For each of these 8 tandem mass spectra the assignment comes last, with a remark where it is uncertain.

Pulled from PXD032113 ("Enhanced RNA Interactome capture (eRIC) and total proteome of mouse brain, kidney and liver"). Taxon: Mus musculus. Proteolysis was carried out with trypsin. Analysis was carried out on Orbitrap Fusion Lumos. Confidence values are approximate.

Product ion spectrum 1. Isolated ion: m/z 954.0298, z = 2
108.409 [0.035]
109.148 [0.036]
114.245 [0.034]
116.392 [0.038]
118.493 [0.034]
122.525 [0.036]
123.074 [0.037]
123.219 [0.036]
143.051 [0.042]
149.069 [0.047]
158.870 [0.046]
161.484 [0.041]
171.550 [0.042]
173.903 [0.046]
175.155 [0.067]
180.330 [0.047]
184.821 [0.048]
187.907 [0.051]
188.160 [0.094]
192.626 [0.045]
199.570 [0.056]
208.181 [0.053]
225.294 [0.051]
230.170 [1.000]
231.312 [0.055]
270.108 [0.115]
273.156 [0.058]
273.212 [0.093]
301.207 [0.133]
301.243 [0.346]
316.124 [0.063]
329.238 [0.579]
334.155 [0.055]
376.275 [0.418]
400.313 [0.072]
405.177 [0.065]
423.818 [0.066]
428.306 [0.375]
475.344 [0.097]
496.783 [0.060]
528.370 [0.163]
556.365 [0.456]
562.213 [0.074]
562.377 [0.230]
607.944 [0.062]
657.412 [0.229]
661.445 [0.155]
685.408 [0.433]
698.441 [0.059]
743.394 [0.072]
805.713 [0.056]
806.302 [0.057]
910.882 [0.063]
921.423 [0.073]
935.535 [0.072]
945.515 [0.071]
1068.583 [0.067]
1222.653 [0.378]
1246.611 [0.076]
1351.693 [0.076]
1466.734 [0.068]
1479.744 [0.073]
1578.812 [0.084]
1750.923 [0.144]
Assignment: (+229.16)-VVQEPGDYEVSVK(+229.16) (secure)
Modifications: a TMT 6/10/11-plex tag on the N-terminus and a TMT 6/10/11-plex tag on K13; Calculated mass: 1906.0453 Da; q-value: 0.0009; Measured neutral mass: 1906.045 Da; Cleavage: one end was not made by the enzyme; Residues whose order the peaks leave open: P5-G6, D7-E9
Fragment annotation:
108.409 [0.035] ?
109.148 [0.036] ?
114.245 [0.034] ?
116.392 [0.038] ?
118.493 [0.034] ?
122.525 [0.036] ?
123.074 [0.037] ?
123.219 [0.036] ?
143.051 [0.042] ?
149.069 [0.047] ?
158.870 [0.046] ?
161.484 [0.041] ?
171.550 [0.042] ?
173.903 [0.046] ?
175.155 [0.067] ?
180.330 [0.047] ?
184.821 [0.048] ?
187.907 [0.051] ?
188.160 [0.094] ?
192.626 [0.045] ?
199.570 [0.056] ?
208.181 [0.053] ?
225.294 [0.051] ?
230.170 [1.000] intact tag
231.312 [0.055] ?
270.108 [0.115] internal-PGD
273.156 [0.058] ?
273.212 [0.093] ?
301.207 [0.133] ?
301.243 [0.346] a1
316.124 [0.063] ?
329.238 [0.579] b1
334.155 [0.055] ?
376.275 [0.418] y1
400.313 [0.072] a2
405.177 [0.065] ?
423.818 [0.066] ?
428.306 [0.375] b2
475.344 [0.097] y2
496.783 [0.060] ?
528.370 [0.163] a3
556.365 [0.456] b3
562.213 [0.074] internal-PGDYE
562.377 [0.230] y3
607.944 [0.062] ?
657.412 [0.229] a4
661.445 [0.155] y4
685.408 [0.433] b4
698.441 [0.059] ?
743.394 [0.072] ?
805.713 [0.056] ?
806.302 [0.057] ?
910.882 [0.063] ?
921.423 [0.073] ?
935.535 [0.072] y6-H2O
945.515 [0.071] precursor-NH3^2+
1068.583 [0.067] y7
1222.653 [0.378] y9
1246.611 [0.076] b9
1351.693 [0.076] y10
1466.734 [0.068] ?
1479.744 [0.073] y11
1578.812 [0.084] y12
1750.923 [0.144] ?

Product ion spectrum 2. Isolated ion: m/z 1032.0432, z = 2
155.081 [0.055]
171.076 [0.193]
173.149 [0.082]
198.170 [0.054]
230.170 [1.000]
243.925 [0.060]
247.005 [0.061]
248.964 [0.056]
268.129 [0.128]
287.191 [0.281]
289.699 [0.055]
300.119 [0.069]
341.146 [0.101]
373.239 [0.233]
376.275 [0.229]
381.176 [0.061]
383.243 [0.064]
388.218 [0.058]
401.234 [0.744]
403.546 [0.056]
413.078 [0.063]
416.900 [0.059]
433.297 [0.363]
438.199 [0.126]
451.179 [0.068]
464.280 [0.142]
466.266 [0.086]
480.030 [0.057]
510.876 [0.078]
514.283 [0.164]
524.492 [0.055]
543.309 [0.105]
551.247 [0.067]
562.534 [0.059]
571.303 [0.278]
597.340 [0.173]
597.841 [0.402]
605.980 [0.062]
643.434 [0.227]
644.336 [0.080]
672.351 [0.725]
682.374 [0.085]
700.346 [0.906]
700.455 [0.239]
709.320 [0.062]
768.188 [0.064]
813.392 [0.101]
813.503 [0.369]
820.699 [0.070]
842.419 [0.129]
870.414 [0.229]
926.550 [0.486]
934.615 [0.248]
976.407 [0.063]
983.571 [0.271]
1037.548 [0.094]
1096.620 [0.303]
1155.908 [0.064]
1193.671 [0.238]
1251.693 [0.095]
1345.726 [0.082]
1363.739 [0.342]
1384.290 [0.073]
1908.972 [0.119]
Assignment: (+229.16)-GNP(+15.99)GEP(+15.99)GPP(+15.99)GP(+15.99)P(+15.99)GPIGK(+229.16) (favoured)
Measured neutral mass: 2062.072 Da
Fragment annotation:
155.081 [0.055] internal-GP
171.076 [0.193] internal-P(+15.99)G
173.149 [0.082] ?
198.170 [0.054] ?
230.170 [1.000] intact tag
243.925 [0.060] ?
247.005 [0.061] ?
248.964 [0.056] ?
268.129 [0.128] internal-P(+15.99)GP
287.191 [0.281] b1
289.699 [0.055] ?
300.119 [0.069] internal-P(+15.99)GE
341.146 [0.101] internal-GP(+15.99)P(+15.99)G
373.239 [0.233] a2
376.275 [0.229] y1
381.176 [0.061] internal-P(+15.99)GPP(+15.99)
383.243 [0.064] ?
388.218 [0.058] ?
401.234 [0.744] b2
403.546 [0.056] ?
413.078 [0.063] ?
416.900 [0.059] ?
433.297 [0.363] y2
438.199 [0.126] internal-P(+15.99)GPP(+15.99)G
451.179 [0.068] ?
464.280 [0.142] ?
466.266 [0.086] ?
480.030 [0.057] ?
510.876 [0.078] ?
514.283 [0.164] b3
524.492 [0.055] ?
543.309 [0.105] a4
551.247 [0.067] internal-P(+15.99)GPP(+15.99)GP(+15.99)
562.534 [0.059] ?
571.303 [0.278] b4
597.340 [0.173] y10^2+
597.841 [0.402] ?
605.980 [0.062] ?
643.434 [0.227] y4
644.336 [0.080] ?
672.351 [0.725] a5
682.374 [0.085] y12^2+
700.346 [0.906] b5
700.455 [0.239] y5
709.320 [0.062] ?
768.188 [0.064] ?
813.392 [0.101] b6
813.503 [0.369] y6
820.699 [0.070] ?
842.419 [0.129] a7
870.414 [0.229] b7
926.550 [0.486] y7
934.615 [0.248] ?
976.407 [0.063] ?
983.571 [0.271] y8
1037.548 [0.094] ?
1096.620 [0.303] y9
1155.908 [0.064] ?
1193.671 [0.238] y10
1251.693 [0.095] ?
1345.726 [0.082] ?
1363.739 [0.342] y12
1384.290 [0.073] ?
1908.972 [0.119] ?

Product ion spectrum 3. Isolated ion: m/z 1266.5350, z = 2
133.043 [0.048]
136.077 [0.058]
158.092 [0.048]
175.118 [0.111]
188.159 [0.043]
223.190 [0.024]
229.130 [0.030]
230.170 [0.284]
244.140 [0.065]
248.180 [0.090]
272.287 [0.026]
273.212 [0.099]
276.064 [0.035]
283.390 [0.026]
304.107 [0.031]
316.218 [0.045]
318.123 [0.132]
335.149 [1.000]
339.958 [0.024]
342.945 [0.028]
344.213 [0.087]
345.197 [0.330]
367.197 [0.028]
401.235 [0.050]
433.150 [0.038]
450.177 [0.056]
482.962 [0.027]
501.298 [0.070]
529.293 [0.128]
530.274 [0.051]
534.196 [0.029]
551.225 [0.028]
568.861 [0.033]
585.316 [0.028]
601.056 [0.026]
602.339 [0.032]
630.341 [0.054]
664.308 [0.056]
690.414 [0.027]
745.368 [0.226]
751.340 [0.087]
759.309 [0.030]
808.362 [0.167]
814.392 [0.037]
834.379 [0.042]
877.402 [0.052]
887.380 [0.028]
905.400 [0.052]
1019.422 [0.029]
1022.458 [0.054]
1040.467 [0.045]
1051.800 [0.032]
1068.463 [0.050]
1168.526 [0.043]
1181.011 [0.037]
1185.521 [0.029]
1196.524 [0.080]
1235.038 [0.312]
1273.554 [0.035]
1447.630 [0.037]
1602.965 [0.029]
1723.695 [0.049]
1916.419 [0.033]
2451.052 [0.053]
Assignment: (+229.16)-NGQTN(+0.98)C(+57.02)YQSYSTM(+15.99)SITDC(+57.02)R (secure)
Modifications: a TMT 6/10/11-plex tag on the N-terminus, deamidation on N5, carbamidomethylation on C6, oxidation on M13 and carbamidomethylation on C18; Calculated mass: 2531.0566 Da; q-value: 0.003; Measured neutral mass: 2531.055 Da; Residues whose order the peaks leave open: S9-M13
Fragment annotation:
133.043 [0.048] immonium C(cam)
136.077 [0.058] immonium Y
158.092 [0.048] y1-NH3
175.118 [0.111] y1
188.159 [0.043] ?
223.190 [0.024] ?
229.130 [0.030] ?
230.170 [0.284] intact tag
244.140 [0.065] ?
248.180 [0.090] ?
272.287 [0.026] ?
273.212 [0.099] ?
276.064 [0.035] internal-N(+0.98)C(+57.02)
283.390 [0.026] ?
304.107 [0.031] ?
316.218 [0.045] a1
318.123 [0.132] y2-NH3
335.149 [1.000] y2
339.958 [0.024] ?
342.945 [0.028] ?
344.213 [0.087] b1
345.197 [0.330] ?
367.197 [0.028] ?
401.235 [0.050] b2
433.150 [0.038] y3-NH3
450.177 [0.056] y3
482.962 [0.027] ?
501.298 [0.070] a3
529.293 [0.128] b3
530.274 [0.051] ?
534.196 [0.029] y4-NH3
551.225 [0.028] y4
568.861 [0.033] ?
585.316 [0.028] ?
601.056 [0.026] ?
602.339 [0.032] ?
630.341 [0.054] b4
664.308 [0.056] y5
690.414 [0.027] ?
745.368 [0.226] b5
751.340 [0.087] y6
759.309 [0.030] ?
808.362 [0.167] ?
814.392 [0.037] ?
834.379 [0.042] y7-CH4SO
877.402 [0.052] a6
887.380 [0.028] b6-H2O
905.400 [0.052] b6
1019.422 [0.029] ?
1022.458 [0.054] y9-CH4SO
1040.467 [0.045] a7
1051.800 [0.032] ?
1068.463 [0.050] b7
1168.526 [0.043] a8
1181.011 [0.037] ?
1185.521 [0.029] y10-CH4SO
1196.524 [0.080] b8
1235.038 [0.312] ?
1273.554 [0.035] ?
1447.630 [0.037] ?
1602.965 [0.029] ?
1723.695 [0.049] y14-CH4SO
1916.419 [0.033] ?
2451.052 [0.053] ?

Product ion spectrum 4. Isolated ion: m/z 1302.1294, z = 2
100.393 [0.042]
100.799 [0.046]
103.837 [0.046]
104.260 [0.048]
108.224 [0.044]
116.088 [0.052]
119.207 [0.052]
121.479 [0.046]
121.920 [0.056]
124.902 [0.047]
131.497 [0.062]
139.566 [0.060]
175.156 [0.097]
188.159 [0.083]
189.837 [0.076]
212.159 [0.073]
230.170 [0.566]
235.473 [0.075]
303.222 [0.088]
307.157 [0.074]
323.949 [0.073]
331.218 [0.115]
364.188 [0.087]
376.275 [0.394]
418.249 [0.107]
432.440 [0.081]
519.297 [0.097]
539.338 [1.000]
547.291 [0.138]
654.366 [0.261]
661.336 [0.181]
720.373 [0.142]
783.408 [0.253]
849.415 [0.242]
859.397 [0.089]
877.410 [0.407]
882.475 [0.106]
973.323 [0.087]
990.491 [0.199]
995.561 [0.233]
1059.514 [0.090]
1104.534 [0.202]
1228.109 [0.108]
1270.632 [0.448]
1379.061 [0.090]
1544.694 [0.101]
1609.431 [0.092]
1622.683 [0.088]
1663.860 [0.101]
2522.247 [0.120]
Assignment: (+229.16)-TSQ(+0.98)NSELNNM(+15.99)QDLVEDYK(+229.16) (probable); alternatively (+229.16)-TSQN(+0.98)SELNNM(+15.99)QDLVEDYK(+229.16) (outside chance)
Modifications: a TMT 6/10/11-plex tag on the N-terminus, deamidation on Q3, oxidation on M10 and a TMT 6/10/11-plex tag on K18; Calculated mass: 2602.2474 Da; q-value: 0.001; Measured neutral mass: 2602.244 Da; Residues whose order the peaks leave open: S5-E6, N9-D12
Fragment annotation (best match):
100.393 [0.042] ?
100.799 [0.046] ?
103.837 [0.046] ?
104.260 [0.048] ?
108.224 [0.044] ?
116.088 [0.052] ?
119.207 [0.052] ?
121.479 [0.046] ?
121.920 [0.056] ?
124.902 [0.047] ?
131.497 [0.062] ?
139.566 [0.060] ?
175.156 [0.097] ?
188.159 [0.083] ?
189.837 [0.076] ?
212.159 [0.073] ?
230.170 [0.566] intact tag
235.473 [0.075] ?
303.222 [0.088] a1
307.157 [0.074] ?
323.949 [0.073] ?
331.218 [0.115] b1
364.188 [0.087] ?
376.275 [0.394] y1
418.249 [0.107] b2
432.440 [0.081] ?
519.297 [0.097] a3
539.338 [1.000] y2
547.291 [0.138] b3
654.366 [0.261] y3
661.336 [0.181] b4
720.373 [0.142] ?
783.408 [0.253] y4
849.415 [0.242] a6
859.397 [0.089] b6-H2O
877.410 [0.407] b6
882.475 [0.106] y5
973.323 [0.087] ?
990.491 [0.199] b7
995.561 [0.233] y6
1059.514 [0.090] ?
1104.534 [0.202] b8
1228.109 [0.108] ?
1270.632 [0.448] ?
1379.061 [0.090] ?
1544.694 [0.101] b12-CH4SO
1609.431 [0.092] ?
1622.683 [0.088] ?
1663.860 [0.101] ?
2522.247 [0.120] ?

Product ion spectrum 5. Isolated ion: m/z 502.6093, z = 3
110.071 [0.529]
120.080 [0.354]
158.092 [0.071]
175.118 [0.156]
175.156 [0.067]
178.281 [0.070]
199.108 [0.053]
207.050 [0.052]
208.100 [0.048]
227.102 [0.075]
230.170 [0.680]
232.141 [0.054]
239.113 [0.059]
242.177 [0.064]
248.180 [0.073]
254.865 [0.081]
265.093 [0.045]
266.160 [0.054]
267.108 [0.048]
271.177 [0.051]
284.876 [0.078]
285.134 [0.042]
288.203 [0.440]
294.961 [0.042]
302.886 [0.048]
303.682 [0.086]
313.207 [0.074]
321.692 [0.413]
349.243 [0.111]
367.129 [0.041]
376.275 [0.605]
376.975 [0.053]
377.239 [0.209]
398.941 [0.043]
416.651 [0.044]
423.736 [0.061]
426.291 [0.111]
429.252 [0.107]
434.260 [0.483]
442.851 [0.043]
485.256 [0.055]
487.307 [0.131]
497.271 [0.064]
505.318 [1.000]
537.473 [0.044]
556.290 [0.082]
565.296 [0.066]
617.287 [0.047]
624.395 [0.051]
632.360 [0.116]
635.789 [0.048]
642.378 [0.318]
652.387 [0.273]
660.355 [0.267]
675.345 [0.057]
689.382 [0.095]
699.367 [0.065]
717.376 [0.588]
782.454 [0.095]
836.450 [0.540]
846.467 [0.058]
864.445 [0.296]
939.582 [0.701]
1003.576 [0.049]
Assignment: (+229.16)-FGPEGFHEK(+229.16) (secure)
Modifications: a TMT 6/10/11-plex tag on the N-terminus and a TMT 6/10/11-plex tag on K9; Calculated mass: 1504.8080 Da; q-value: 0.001; Measured neutral mass: 1504.806 Da; Cleavage: one end was not made by the enzyme; Residues whose order the peaks leave open: P3-E4
Fragment annotation:
110.071 [0.529] immonium H
120.080 [0.354] immonium F
158.092 [0.071] ?
175.118 [0.156] ?
175.156 [0.067] ?
178.281 [0.070] ?
199.108 [0.053] internal-PE-CO
207.050 [0.052] ?
208.100 [0.048] ?
227.102 [0.075] internal-PE
230.170 [0.680] intact tag
232.141 [0.054] ?
239.113 [0.059] internal-HE-CO
242.177 [0.064] ?
248.180 [0.073] ?
254.865 [0.081] ?
265.093 [0.045] ?
266.160 [0.054] ?
267.108 [0.048] internal-HE
271.177 [0.051] ?
284.876 [0.078] ?
285.134 [0.042] internal-FH
288.203 [0.440] ?
294.961 [0.042] ?
302.886 [0.048] ?
303.682 [0.086] ?
313.207 [0.074] ?
321.692 [0.413] y3^2+
349.243 [0.111] a1
367.129 [0.041] ?
376.275 [0.605] y1
376.975 [0.053] ?
377.239 [0.209] b1
398.941 [0.043] ?
416.651 [0.044] ?
423.736 [0.061] y5^2+
426.291 [0.111] ?
429.252 [0.107] ?
434.260 [0.483] b2
442.851 [0.043] ?
485.256 [0.055] ?
487.307 [0.131] y2-H2O
497.271 [0.064] ?
505.318 [1.000] y2
537.473 [0.044] ?
556.290 [0.082] y8-H2O^2+
565.296 [0.066] y8^2+
617.287 [0.047] ?
624.395 [0.051] ?
632.360 [0.116] a4
635.789 [0.048] ?
642.378 [0.318] y3
652.387 [0.273] ?
660.355 [0.267] b4
675.345 [0.057] ?
689.382 [0.095] a5
699.367 [0.065] b5-H2O
717.376 [0.588] b5
782.454 [0.095] ?
836.450 [0.540] a6
846.467 [0.058] y5
864.445 [0.296] b6
939.582 [0.701] ?
1003.576 [0.049] ?

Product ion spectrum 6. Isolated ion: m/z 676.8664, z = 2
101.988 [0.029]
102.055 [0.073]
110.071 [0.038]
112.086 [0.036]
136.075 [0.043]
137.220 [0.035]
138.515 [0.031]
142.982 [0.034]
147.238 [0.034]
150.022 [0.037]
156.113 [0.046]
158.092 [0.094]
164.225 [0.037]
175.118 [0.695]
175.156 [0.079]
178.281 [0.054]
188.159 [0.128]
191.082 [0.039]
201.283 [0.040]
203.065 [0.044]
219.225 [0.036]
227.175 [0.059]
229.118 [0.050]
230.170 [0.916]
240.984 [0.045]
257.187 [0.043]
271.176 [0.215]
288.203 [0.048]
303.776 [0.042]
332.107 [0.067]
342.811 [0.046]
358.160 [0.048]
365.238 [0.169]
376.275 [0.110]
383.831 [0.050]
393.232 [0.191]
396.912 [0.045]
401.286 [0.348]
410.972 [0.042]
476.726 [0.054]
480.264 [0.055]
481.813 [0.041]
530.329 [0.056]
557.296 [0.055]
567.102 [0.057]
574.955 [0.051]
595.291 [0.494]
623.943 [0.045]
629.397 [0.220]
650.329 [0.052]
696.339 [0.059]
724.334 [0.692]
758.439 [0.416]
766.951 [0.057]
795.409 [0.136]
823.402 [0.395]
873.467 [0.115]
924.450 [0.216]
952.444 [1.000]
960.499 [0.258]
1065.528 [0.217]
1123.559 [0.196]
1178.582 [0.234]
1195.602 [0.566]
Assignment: (+229.16)-YSDEVEIIR (secure)
Modifications: a TMT 6/10/11-plex tag on the N-terminus; Calculated mass: 1351.7186 Da; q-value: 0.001; Measured neutral mass: 1351.718 Da; Cleavage: one end was not made by the enzyme; Residues whose order the peaks leave open: none
Fragment annotation:
101.988 [0.029] ?
102.055 [0.073] immonium E
110.071 [0.038] ?
112.086 [0.036] immonium R-NH3
136.075 [0.043] immonium Y
137.220 [0.035] ?
138.515 [0.031] ?
142.982 [0.034] ?
147.238 [0.034] ?
150.022 [0.037] ?
156.113 [0.046] ?
158.092 [0.094] y1-NH3
164.225 [0.037] ?
175.118 [0.695] y1
175.156 [0.079] ?
178.281 [0.054] ?
188.159 [0.128] ?
191.082 [0.039] ?
201.283 [0.040] ?
203.065 [0.044] internal-SD
219.225 [0.036] ?
227.175 [0.059] internal-II
229.118 [0.050] internal-EV
230.170 [0.916] intact tag
240.984 [0.045] ?
257.187 [0.043] ?
271.176 [0.215] y2-NH3
288.203 [0.048] y2
303.776 [0.042] ?
332.107 [0.067] internal-SDE
342.811 [0.046] ?
358.160 [0.048] internal-EVE
365.238 [0.169] a1
376.275 [0.110] ?
383.831 [0.050] ?
393.232 [0.191] b1
396.912 [0.045] ?
401.286 [0.348] y3
410.972 [0.042] ?
476.726 [0.054] ?
480.264 [0.055] b2
481.813 [0.041] ?
530.329 [0.056] y4
557.296 [0.055] ?
567.102 [0.057] ?
574.955 [0.051] ?
595.291 [0.494] b3
623.943 [0.045] ?
629.397 [0.220] y5
650.329 [0.052] ?
696.339 [0.059] a4
724.334 [0.692] b4
758.439 [0.416] y6
766.951 [0.057] ?
795.409 [0.136] a5
823.402 [0.395] b5
873.467 [0.115] y7
924.450 [0.216] a6
952.444 [1.000] b6
960.499 [0.258] y8
1065.528 [0.217] b7
1123.559 [0.196] ?
1178.582 [0.234] ?
1195.602 [0.566] ?

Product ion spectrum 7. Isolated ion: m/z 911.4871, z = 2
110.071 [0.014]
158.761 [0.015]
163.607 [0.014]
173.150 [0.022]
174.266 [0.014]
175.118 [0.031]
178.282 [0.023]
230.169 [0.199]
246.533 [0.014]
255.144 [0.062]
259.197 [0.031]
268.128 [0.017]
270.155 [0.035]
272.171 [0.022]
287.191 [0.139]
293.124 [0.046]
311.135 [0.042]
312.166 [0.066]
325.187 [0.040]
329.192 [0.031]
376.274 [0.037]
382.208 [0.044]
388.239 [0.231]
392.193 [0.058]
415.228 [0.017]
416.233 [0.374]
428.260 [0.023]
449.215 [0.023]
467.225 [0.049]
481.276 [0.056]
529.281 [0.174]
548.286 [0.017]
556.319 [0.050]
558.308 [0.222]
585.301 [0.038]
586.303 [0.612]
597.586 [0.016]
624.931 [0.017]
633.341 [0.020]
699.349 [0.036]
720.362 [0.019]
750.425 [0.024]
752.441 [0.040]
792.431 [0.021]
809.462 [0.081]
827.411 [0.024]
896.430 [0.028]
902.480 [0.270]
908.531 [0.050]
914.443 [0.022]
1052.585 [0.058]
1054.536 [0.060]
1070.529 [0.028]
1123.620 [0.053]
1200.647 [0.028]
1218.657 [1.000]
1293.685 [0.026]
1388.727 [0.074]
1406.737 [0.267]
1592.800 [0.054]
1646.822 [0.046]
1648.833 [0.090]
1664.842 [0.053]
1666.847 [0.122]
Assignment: (+229.16)-GEP(+15.99)GP(+15.99)AGSVGPVGAVGPR (probable)
Modifications: a TMT 6/10/11-plex tag on the N-terminus, oxidation on P3 and oxidation on P5; Calculated mass: 1820.9584 Da; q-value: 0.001; Measured neutral mass: 1820.960 Da; Residues whose order the peaks leave open: P11-V12, G13-A14
Fragment annotation:
110.071 [0.014] ?
158.761 [0.015] ?
163.607 [0.014] ?
173.150 [0.022] ?
174.266 [0.014] ?
175.118 [0.031] y1
178.282 [0.023] ?
230.169 [0.199] intact tag
246.533 [0.014] ?
255.144 [0.062] y2-NH3
259.197 [0.031] a1
268.128 [0.017] ?
270.155 [0.035] ?
272.171 [0.022] y2
287.191 [0.139] b1
293.124 [0.046] ?
311.135 [0.042] ?
312.166 [0.066] y3-NH3
325.187 [0.040] internal-PVGA
329.192 [0.031] y3
376.274 [0.037] ?
382.208 [0.044] ?
388.239 [0.231] a2
392.193 [0.058] ?
415.228 [0.017] ?
416.233 [0.374] b2
428.260 [0.023] y4
449.215 [0.023] ?
467.225 [0.049] ?
481.276 [0.056] internal-PVGAVG
529.281 [0.174] b3
548.286 [0.017] ?
556.319 [0.050] y6
558.308 [0.222] a4
585.301 [0.038] ?
586.303 [0.612] b4
597.586 [0.016] ?
624.931 [0.017] ?
633.341 [0.020] ?
699.349 [0.036] b5
720.362 [0.019] ?
750.425 [0.024] ?
752.441 [0.040] y8
792.431 [0.021] y9-NH3
809.462 [0.081] y9
827.411 [0.024] b7
896.430 [0.028] b8-H2O
902.480 [0.270] precursor-H2O^2+
908.531 [0.050] y10
914.443 [0.022] b8
1052.585 [0.058] y12
1054.536 [0.060] ?
1070.529 [0.028] b10
1123.620 [0.053] y13
1200.647 [0.028] ?
1218.657 [1.000] y14-H2O
1293.685 [0.026] y15
1388.727 [0.074] y16-H2O
1406.737 [0.267] y16
1592.800 [0.054] ?
1646.822 [0.046] ?
1648.833 [0.090] ?
1664.842 [0.053] ?
1666.847 [0.122] ?

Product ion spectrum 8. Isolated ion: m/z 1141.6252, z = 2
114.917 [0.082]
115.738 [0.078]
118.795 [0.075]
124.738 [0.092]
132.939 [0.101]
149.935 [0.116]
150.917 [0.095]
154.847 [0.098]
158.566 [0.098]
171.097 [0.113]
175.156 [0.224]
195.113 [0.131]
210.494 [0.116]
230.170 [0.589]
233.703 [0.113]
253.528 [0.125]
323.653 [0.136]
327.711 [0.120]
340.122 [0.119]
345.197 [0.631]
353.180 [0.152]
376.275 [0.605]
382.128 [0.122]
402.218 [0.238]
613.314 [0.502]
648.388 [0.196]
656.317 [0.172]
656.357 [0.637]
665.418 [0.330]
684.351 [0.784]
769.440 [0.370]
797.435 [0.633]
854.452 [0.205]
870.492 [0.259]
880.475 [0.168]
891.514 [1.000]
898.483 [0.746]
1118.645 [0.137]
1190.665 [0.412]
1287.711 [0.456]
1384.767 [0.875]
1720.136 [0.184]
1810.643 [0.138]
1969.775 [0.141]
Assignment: (+229.16)-DGPNALTPPPTTPEW(+3.99)VK(+229.16) (probable)
Modifications: a TMT 6/10/11-plex tag on the N-terminus, oxidation to kynurenine on W15 and a TMT 6/10/11-plex tag on K17; Calculated mass: 2281.2360 Da; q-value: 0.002; Measured neutral mass: 2281.236 Da; Residues whose order the peaks leave open: P3-N4, P10-T12, P13-E14, W15-V16
Fragment annotation:
114.917 [0.082] ?
115.738 [0.078] ?
118.795 [0.075] ?
124.738 [0.092] ?
132.939 [0.101] ?
149.935 [0.116] ?
150.917 [0.095] ?
154.847 [0.098] ?
158.566 [0.098] ?
171.097 [0.113] ?
175.156 [0.224] ?
195.113 [0.131] internal-PP
210.494 [0.116] ?
230.170 [0.589] intact tag
233.703 [0.113] ?
253.528 [0.125] ?
323.653 [0.136] ?
327.711 [0.120] ?
340.122 [0.119] ?
345.197 [0.631] b1
353.180 [0.152] ?
376.275 [0.605] y1
382.128 [0.122] ?
402.218 [0.238] b2
613.314 [0.502] b4
648.388 [0.196] y3-NH3
656.317 [0.172] ?
656.357 [0.637] a5
665.418 [0.330] y3
684.351 [0.784] b5
769.440 [0.370] a6
797.435 [0.633] b6
854.452 [0.205] ?
870.492 [0.259] a7
880.475 [0.168] b7-H2O
891.514 [1.000] y5
898.483 [0.746] b7
1118.645 [0.137] ?
1190.665 [0.412] y8
1287.711 [0.456] y9
1384.767 [0.875] y10
1720.136 [0.184] ?
1810.643 [0.138] ?
1969.775 [0.141] ?